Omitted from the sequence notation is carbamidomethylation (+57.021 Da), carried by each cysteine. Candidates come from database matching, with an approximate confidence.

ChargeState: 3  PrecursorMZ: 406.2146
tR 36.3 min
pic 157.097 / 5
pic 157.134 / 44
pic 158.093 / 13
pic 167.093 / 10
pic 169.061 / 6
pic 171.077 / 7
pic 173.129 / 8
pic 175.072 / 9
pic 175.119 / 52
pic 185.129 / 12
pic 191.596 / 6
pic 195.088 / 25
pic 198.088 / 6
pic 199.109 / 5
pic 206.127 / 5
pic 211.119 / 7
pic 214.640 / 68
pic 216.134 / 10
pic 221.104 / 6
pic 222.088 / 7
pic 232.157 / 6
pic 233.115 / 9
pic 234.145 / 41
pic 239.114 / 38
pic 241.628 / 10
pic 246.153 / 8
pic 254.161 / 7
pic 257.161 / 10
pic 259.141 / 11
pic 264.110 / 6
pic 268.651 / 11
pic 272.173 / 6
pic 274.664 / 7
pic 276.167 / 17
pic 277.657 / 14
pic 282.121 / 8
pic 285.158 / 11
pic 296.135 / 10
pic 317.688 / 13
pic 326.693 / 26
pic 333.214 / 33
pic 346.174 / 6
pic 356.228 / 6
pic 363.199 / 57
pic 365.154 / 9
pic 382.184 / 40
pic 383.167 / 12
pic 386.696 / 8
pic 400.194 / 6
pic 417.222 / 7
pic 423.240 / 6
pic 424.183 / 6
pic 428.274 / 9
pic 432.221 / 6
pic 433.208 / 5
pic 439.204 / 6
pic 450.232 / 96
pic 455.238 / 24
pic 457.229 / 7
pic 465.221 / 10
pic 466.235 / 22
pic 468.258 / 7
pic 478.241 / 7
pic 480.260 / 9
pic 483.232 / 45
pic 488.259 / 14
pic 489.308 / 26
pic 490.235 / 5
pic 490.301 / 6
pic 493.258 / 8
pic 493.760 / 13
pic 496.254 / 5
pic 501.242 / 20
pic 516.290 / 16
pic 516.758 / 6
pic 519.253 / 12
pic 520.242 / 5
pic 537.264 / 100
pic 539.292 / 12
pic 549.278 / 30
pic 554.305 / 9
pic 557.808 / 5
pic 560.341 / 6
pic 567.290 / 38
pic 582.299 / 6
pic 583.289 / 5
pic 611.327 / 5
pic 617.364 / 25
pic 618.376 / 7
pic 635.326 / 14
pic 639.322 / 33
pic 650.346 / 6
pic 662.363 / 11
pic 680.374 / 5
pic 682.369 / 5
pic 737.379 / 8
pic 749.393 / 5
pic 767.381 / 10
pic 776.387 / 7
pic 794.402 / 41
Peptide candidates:
#1 ALTHGSISSSTR (confidence 99%)
Mods: none; Precursor mass error: +1.0 ppm; Share of listed intensity explained: 50%; Backbone bonds with an ion: 10 of 11; Species: Ruegeria pomeroyi
Identified fragments:
y1: 175.119
y2: 276.167
y3: 363.199
y4: 450.232
y5: 537.264
y6: 650.346
y7: 737.379
y8: 794.402
y9²⁺: 466.235
y10²⁺: 516.758
b2: 185.129
b4: 423.240
b5: 480.260
b6: 567.290
b7: 680.374
y1-NH3: 158.093
y2-NH3: 259.141
y3-NH3: 346.174
y4-H2O: 432.221
y4-NH3: 433.208
y5-H2O: 519.253
y5-NH3: 520.242
y8-H2O: 776.387
y9-H2O²⁺: 457.229
b6-H2O: 549.278
b7-H2O: 662.363
b8-H2O: 749.393
a2: 157.134
a6: 539.292
int. HG-CO: 167.093
int. SS: 175.072
int. HG: 195.088
int. TH-CO: 211.119
int. TH-H2O: 221.104
int. TH: 239.114
int. HGS-H2O: 264.110
int. HGS: 282.121
int. THG: 296.135
int. THGS: 383.167
Probable co-eluting peptide: EGGRTVGAGVVSK [z=3] - y2 234.145, y3 333.214, b4 400.194, y5 489.308, b5 501.242, y6 560.341, y7 617.364

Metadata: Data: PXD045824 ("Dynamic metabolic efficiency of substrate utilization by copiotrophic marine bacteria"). The study's record names Alteromonas macleodii and Ruegeria pomeroyi DSS-3. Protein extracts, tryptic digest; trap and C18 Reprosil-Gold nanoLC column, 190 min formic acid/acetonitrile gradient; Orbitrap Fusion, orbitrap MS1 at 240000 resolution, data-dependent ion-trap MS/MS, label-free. Digestion of the proteins employed trypsin. Instrument of acquisition: Orbitrap Fusion.